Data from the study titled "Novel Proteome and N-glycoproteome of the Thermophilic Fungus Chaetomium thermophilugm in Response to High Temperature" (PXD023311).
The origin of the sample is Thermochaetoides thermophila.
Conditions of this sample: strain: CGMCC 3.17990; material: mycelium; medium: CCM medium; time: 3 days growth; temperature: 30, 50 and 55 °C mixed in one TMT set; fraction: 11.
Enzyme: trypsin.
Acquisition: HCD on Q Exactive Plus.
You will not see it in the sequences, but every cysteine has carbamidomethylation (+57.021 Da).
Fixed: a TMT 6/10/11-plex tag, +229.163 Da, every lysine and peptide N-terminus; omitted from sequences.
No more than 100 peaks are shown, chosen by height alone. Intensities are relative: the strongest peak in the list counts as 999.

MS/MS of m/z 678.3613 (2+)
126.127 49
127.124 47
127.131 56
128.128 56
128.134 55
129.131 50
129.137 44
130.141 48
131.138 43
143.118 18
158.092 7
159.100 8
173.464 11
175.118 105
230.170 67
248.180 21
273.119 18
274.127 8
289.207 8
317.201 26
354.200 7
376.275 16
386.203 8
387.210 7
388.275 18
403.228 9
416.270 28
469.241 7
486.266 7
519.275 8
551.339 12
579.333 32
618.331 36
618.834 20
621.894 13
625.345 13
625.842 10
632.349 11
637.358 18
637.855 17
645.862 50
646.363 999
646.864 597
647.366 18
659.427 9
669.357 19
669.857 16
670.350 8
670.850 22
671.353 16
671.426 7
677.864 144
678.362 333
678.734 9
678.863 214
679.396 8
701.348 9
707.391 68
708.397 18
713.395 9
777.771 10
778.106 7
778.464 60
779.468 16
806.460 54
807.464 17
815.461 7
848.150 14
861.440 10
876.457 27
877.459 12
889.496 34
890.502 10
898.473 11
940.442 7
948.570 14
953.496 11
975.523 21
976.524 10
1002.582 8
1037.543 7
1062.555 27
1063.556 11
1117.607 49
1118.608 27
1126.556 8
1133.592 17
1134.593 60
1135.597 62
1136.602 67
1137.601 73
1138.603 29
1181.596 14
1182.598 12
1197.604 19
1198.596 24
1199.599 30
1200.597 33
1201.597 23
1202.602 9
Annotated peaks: 646.363 -> prec-CH4SO^2; 646.864 -> prec-CH4SO^2 M+1; 678.362 -> prec^2; 678.863 -> prec^2 M+1; 175.118 -> y(1); 707.391 -> b(4); 230.170 -> whole tag; 778.464 -> a(5); 128.128 -> reporter ion; 127.131 -> reporter ion; 128.134 -> reporter ion; 806.460 -> b(5); 129.131 -> reporter ion; 1117.607 -> b(8)-CH4SO; 126.127 -> reporter ion; 130.141 -> reporter ion; 127.124 -> reporter ion; 129.137 -> reporter ion; 131.138 -> reporter ion; 889.496 -> b(6)-CH4SO; 579.333 -> b(3); 416.270 -> b(2); 876.457 -> y(7)-CH4SO; 1118.608 -> b(8)-CH4SO M+1; 317.201 -> b(1); 975.523 -> y(8)-CH4SO; 669.357 -> prec-H2O^2; 647.366 -> prec-CH4SO^2 M+2; 273.119 -> y(2)-NH3; 708.397 -> b(4) M+1; 388.275 -> a(2); 807.464 -> b(5) M+1; 779.468 -> a(5) M+1; 669.857 -> prec-H2O^2 M+1; 1181.596 -> b(8); 551.339 -> a(3); 877.459 -> y(7)-CH4SO M+1; 1182.598 -> b(8) M+1; 953.496 -> b(6); 890.502 -> b(6)-CH4SO M+1; 976.524 -> y(8)-CH4SO M+1; 713.395 -> y(6)-CH4SO; 403.228 -> y(3); 386.203 -> y(3)-NH3; 679.396 -> a(4); 1002.582 -> b(7)-CH4SO; 289.207 -> a(1); 158.092 -> y(1)-NH3; 486.266 -> y(4)-CH4SO
Candidate peptides:
  SVYQVM[Oxidation]IDR (prob. 99%)
Modifications: oxidation on M6
Molecular formula: C56[13C]4H99N14[15N]O18S
Calculated monoisotopic mass: 1354.7118 Da
Share of listed intensity explained: 76%
Bonds covered: 7 of 8
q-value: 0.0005
Protein: alpha-amylase (CTHT_0020660, G0S3D9)
Observed mass: 1354.708 Da
Residues whose order the peaks leave open: I7-D8